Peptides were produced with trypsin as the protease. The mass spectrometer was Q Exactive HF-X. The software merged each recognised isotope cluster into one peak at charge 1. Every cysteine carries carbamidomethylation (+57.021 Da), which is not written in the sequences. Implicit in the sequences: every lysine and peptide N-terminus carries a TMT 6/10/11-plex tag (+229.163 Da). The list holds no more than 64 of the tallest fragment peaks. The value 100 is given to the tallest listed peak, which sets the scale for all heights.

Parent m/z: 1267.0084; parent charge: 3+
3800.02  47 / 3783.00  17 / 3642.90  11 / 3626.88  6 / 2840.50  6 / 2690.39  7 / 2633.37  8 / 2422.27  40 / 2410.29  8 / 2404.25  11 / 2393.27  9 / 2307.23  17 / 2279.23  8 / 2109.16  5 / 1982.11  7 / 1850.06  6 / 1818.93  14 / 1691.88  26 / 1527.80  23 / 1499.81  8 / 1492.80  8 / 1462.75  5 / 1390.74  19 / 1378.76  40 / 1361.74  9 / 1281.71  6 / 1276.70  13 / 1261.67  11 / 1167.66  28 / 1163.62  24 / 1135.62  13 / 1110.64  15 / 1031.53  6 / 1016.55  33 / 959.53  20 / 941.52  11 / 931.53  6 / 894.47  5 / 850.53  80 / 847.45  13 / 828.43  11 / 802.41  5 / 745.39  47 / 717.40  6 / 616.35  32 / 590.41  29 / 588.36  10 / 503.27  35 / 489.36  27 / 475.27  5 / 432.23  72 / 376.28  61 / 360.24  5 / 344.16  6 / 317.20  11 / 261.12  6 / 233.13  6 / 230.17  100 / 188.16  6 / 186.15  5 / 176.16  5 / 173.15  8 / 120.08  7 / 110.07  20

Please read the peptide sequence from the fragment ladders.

The precursor has m/z 1267.0084 and charge 3+, which gives a neutral mass of 3798.003 Da.

Starting from water plus a proton (19.018), the y series reads from the C-terminus:
y1 376.28: +357.26 = K(+229.16)
y2 489.36: +113.08 = L/I
y3 590.41: +101.05 = T
y5 850.53: +260.12 = a gap that could be L/I + M(+15.99), or P + Y
y7 1110.64: +260.11 = a gap that could be L/I + M(+15.99), or P + Y
y8 1167.66: +57.02 = G
y9 1281.71: +114.05 = N
y10 1378.76: +97.05 = P
y11 1492.80: +114.04 = N
y12 1850.06: +357.26 = K(+229.16)
y14 2109.16: +259.10 = a gap that could be C(+57.02) + V, or M + Q
y(n) 2840.50: +731.34 = an unread stretch
From the last y ion up to MH+: 958.51 = an unread stretch

b series, N-terminal end first, starting from the mass of a proton (1.007):
b1 317.20: +316.19 = S with the terminal +229.16
b2 432.23: +115.03 = D
b3 503.27: +71.04 = A
b4 616.35: +113.08 = L/I
b5 745.39: +129.04 = E
b7 959.53: +214.14 = a gap that could be L/I + T
b8 1016.55: +57.02 = G
b9 1163.62: +147.07 = F
b10 1276.70: +113.08 = L/I
b11 1390.74: +114.04 = N
b12 1527.80: +137.06 = H
b14 1818.93: +291.13 = a gap that could be Q + Y
b16 2307.23: +488.30 = a gap that could be K(+229.16) + M

From b 1527.80, y 2109.16 and the neutral mass: 163.06 = Y
From b 1818.93, y 2109.16 and the neutral mass: 128.07 = Q
From b 1818.93, y 1850.06 and the neutral mass: 131.03 = M

The steps fix SDALE[214.14 Da]GFLNHYQMKNPNG[260.11 Da][260.12 Da]TLK, where a mass stands for residues that they leave open. Leu and Ile weigh the same, so both are written L.

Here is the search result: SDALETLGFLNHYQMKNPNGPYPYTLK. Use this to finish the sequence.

214.14 Da is TL, whose residues add up to 214.132.
260.11 Da is PY, whose residues add up to 260.116.
260.12 Da is PY, whose residues add up to 260.116.
Peptide mass: 3798.006 Da (calculated).

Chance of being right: 0.99
Ion assignments: 376.28 -> y1 | 489.36 -> y2 | 590.41 -> y3 | 850.53 -> y5 | 1110.64 -> y7 | 1167.66 -> y8 | 1281.71 -> y9 | 1378.76 -> y10 | 1492.80 -> y11 | 1850.06 -> y12 | 2109.16 -> y14 | 2840.50 -> y20 | 317.20 -> b1 | 432.23 -> b2 | 503.27 -> b3 | 616.35 -> b4 | 745.39 -> b5 | 959.53 -> b7 | 1016.55 -> b8 | 1163.62 -> b9 | 1276.70 -> b10 | 1390.74 -> b11 | 1527.80 -> b12 | 1818.93 -> b14 | 2307.23 -> b16 | 1361.74 -> y10-NH3 | 828.43 -> b6-H2O | 941.52 -> b7-H2O | 2404.25 -> b17-NH3 | 475.27 -> a3 | 588.36 -> a4 | 717.40 -> a5 | 931.53 -> a7 | 1135.62 -> a9 | 1499.81 -> a12 | 2279.23 -> a16 | 233.13 -> int. PY-CO | 261.12 -> int. PY | 110.07 -> imm H | 120.08 -> imm F | 230.17 -> tag ion